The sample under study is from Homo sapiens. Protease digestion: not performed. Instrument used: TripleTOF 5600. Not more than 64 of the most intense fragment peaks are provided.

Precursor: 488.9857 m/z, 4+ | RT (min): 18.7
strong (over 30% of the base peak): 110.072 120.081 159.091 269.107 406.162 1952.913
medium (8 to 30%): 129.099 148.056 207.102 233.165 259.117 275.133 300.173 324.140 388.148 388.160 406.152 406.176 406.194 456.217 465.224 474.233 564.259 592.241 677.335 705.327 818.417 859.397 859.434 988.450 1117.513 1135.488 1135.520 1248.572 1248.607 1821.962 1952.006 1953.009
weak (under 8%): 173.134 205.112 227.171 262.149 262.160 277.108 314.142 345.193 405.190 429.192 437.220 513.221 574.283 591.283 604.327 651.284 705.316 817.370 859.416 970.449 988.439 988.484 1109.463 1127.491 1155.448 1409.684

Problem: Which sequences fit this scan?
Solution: MHHWLLFEMSRHSLE
Estimated probability: 0.99
Alternative assignments: none found

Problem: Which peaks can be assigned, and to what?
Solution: 110.072: imm(H), 120.081: imm(F), 148.056: y1, 159.091: imm(W), 227.171: int(LL), 269.107: b2, 300.173: int(WL), 324.140: int(HW), 388.160: b3-H2O, 406.162: b3, 474.233: b7-H2O²⁺, 574.283: int(HHWL), 592.241: b4, 677.335: a5, 705.327: b5, 818.417: b6, 859.416: y7, 970.449: y8-H2O, 988.450: y8, 1117.513: y9-H2O, 1135.520: y9, 1248.607: y10, 1952.913: precursor

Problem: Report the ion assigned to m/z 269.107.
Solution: Ion: b2. m/z: 269.107. Corresponds to the first 2 residues (MH), charge 1+.

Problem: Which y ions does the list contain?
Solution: y1, y7, y8, y9 and y10.

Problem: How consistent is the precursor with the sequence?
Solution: By calculation the m/z is 488.9869, which means an error of -2.5 ppm.